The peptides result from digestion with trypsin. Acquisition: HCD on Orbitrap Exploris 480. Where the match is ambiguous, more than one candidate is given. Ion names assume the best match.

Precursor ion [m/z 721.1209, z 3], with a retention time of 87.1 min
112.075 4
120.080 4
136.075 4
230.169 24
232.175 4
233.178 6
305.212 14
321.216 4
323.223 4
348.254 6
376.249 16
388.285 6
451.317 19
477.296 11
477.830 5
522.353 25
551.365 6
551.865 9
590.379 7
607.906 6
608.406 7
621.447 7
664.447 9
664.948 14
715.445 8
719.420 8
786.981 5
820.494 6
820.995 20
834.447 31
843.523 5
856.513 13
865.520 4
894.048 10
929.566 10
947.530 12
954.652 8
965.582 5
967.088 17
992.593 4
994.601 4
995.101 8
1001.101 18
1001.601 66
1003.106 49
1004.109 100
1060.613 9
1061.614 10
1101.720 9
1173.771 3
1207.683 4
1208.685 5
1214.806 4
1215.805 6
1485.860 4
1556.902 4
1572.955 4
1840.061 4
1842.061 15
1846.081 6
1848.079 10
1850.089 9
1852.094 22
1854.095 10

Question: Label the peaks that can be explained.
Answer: 834.447 [b5], 522.353 [y2], 451.317 [y1], 376.249 [b1], 664.948 [y6²⁺ iso1], 305.212 [tag ion], 947.530 [b6], 477.296 [b2], 1061.614 [b7 iso1], 664.447 [y6²⁺], 1060.613 [b7], 1101.720 [y4], 954.652 [y3], 715.445 [parent-NH3³⁺], 719.420 [b4], 590.379 [b3], 608.406 [y5²⁺ iso1], 1215.805 [y5 iso1], 551.365 [y4²⁺], 607.906 [y5²⁺], 348.254 [a1], 820.494 [b9²⁺], 1208.685 [b8 iso1], 477.830 [y3²⁺], 120.080 [F immonium], 1214.806 [y5], 1207.683 [b8]

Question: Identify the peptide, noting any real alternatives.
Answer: [TMTpro]-ATIEDILFK[TMTpro]AK[TMTpro] (confidence 99%)